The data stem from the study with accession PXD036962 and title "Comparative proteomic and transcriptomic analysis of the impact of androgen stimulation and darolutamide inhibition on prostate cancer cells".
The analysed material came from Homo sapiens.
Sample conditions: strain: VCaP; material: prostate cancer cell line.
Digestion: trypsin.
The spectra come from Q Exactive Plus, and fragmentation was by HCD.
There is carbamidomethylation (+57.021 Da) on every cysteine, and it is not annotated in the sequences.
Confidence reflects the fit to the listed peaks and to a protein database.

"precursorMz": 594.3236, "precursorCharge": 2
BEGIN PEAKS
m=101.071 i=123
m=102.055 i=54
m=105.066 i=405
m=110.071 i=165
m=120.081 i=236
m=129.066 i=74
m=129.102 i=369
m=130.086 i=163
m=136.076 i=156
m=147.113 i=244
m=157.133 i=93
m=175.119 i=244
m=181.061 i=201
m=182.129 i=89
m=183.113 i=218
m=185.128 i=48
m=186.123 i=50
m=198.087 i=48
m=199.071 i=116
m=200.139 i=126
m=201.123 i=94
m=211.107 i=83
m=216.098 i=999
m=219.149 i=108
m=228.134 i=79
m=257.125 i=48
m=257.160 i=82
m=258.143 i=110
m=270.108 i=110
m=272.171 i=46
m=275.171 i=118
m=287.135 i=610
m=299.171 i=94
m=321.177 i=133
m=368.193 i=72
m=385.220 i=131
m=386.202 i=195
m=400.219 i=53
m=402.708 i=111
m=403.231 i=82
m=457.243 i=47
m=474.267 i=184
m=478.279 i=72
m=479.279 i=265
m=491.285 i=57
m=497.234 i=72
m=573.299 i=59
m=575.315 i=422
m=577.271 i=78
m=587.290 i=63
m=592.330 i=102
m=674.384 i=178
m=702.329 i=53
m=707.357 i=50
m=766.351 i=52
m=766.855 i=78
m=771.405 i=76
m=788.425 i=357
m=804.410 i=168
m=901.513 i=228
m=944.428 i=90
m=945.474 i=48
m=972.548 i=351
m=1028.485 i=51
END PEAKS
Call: SQALNVTAQQK
Match confidence: 99%
Alternative assignments: n/a
Elemental formula: C49H86N16O18
Calculated mass: 1186.6306 Da
Mass error: +1.7 ppm
Matched intensity: 64%
Source protein: Zinc finger protein 639 (ZNF639, Q9UID6)
Precursor neutral mass: 1186.633 Da
Order not fixed by the main ion series: S1-Q2
Annotation:
101.071 → immonium Q
129.102 → y1-H2O
130.086 → y1-NH3
147.113 → y1
157.133 → int AL-CO
183.113 → int VT-H2O
185.128 → int AL
198.087 → b2-H2O
199.071 → b2-NH3
200.139 → int LN-CO
201.123 → int VT
216.098 → b2
228.134 → int LN
257.125 → int QQ
257.160 → y2-H2O
258.143 → y2-NH3
270.108 → b3-NH3
275.171 → y2
287.135 → b3
299.171 → int ALN
385.220 → y3-H2O
386.202 → y3-NH3
400.219 → b4
403.231 → y3
457.243 → y4-NH3
474.267 → y4
497.234 → b5-NH3
575.315 → y5
674.384 → y6
771.405 → y7-NH3
788.425 → y7
901.513 → y8
972.548 → y9